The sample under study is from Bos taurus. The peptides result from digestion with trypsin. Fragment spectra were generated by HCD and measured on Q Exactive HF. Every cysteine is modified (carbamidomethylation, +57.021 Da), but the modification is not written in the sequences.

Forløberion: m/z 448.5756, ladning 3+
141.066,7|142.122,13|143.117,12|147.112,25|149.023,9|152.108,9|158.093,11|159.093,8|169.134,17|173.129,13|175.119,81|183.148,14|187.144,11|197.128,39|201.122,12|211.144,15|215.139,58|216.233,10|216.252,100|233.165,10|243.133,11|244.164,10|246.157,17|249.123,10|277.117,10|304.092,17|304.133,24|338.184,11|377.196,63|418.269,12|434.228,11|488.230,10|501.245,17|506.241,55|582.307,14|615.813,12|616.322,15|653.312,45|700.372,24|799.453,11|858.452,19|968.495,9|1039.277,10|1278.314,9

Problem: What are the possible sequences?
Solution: LTDRPIFYYR
Assignment confidence: 0.99

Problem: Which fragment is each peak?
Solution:
y1-NH3	158.093
y1	175.119
a2	187.144
b2-H2O	197.128
b2	215.139
y2	338.184
y8^3	377.196
y3	501.245
y9^2	615.813
y6	858.452